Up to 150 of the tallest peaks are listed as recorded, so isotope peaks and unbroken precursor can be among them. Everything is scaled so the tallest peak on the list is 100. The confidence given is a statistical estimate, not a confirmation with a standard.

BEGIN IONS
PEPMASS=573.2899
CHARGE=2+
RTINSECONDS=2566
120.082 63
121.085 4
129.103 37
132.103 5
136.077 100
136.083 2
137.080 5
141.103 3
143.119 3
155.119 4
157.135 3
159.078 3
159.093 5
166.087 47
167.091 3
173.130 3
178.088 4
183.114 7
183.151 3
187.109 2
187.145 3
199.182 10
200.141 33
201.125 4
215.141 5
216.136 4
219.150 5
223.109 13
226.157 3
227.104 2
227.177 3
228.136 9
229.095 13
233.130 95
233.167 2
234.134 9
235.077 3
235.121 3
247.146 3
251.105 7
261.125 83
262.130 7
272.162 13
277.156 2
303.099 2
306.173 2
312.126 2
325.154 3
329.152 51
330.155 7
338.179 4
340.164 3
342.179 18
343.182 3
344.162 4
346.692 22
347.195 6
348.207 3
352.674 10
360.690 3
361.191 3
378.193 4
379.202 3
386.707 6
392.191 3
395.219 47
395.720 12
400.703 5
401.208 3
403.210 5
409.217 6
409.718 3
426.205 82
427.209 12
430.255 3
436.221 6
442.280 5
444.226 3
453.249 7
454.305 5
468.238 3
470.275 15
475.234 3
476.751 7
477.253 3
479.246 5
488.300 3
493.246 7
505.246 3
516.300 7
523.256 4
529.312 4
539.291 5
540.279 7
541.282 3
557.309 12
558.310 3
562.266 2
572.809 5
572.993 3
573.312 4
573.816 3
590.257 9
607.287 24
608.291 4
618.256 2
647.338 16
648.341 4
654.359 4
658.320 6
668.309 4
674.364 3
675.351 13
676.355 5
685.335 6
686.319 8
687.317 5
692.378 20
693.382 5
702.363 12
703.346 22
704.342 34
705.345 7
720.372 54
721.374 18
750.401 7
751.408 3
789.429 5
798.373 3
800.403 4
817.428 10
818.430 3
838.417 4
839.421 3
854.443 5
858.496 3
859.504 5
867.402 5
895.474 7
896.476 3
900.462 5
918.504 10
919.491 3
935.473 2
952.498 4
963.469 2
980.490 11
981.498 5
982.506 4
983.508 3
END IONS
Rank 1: YSKNNIPYF (prob. 0.99)
PTMs: none
Molecular formula: C55H76N12O15
Precursor mass error: +8.7 ppm
Explained intensity: 63%
Protein: Ras-related protein Rab-7a (RAB7A, P51149)
Location: 144-152
Taxon: Homo sapiens
Observed mass: 1144.565 Da
Stretches of unproven order: Y1-S2
Peaks accounted for: y1 = 166.087, y2 = 329.152, y3 = 426.205, y4 = 539.291, y7 = 895.474, b2 = 251.105, b3 = 379.202, b4 = 493.246, b5 = 607.287, b6 = 720.372, b6^2 = 360.690, b7 = 817.428, b7^2 = 409.217, b8 = 980.490, b4-18 = 475.234, b5-17 = 590.257, b6-18 = 702.363, b6-17 = 703.346, b7-17 = 800.403, b7-17^2 = 400.703, b8-17 = 963.469, a2 = 223.109, a6 = 692.378, a7 = 789.429, a8 = 952.498, internal NI-28 = 200.141, internal SK = 216.136, internal NI = 228.136, internal NN = 229.095, internal PY-28 = 233.130, internal PY = 261.125, internal NNI = 342.179, internal SKNN = 444.226, internal KNNI = 470.275, imm F = 120.082, imm Y = 136.077, imm F 13C = 121.085, imm Y 13C = 137.080, y1 13C = 167.091, internal PY-28 13C = 234.134, internal PY 13C = 262.130, y2 13C = 330.155, internal NNI 13C = 343.182, b6^2 13C = 361.191, b7-17^2 13C = 401.208, b7^2 13C = 409.718, y3 13C = 427.209, b5 13C = 608.291, a6 13C = 693.382, b6 13C = 721.374, b7 13C = 818.430, y7 13C = 896.476, b8 13C = 981.498, b8 13C2 = 982.506, b8 13C3 = 983.508

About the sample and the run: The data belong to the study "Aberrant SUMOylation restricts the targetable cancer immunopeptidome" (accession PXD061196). This one is from Homo sapiens. The study asks how aberrant SUMOylation shapes the HLA class-I immunopeptidome of lymphoma and other cancer cells. A panel of lymphoma cell lines was profiled by HLA-I ligandomics, and selected lines were treated with the SUMOylation inhibitor subasumstat (TAK-981), IFN-gamma or both. This deposit holds a single HLA class-I ligand run from one untreated panel cell line. Sample conditions: strain: Karpas-1106P; material: cells (cell line); health: primary mediastinal large B-cell lymphoma; extract: HLA class-I bound peptides (W6/32 immunopurification). There was no protease digestion in this experiment. MS/MS on Q Exactive, fragmentation by HCD.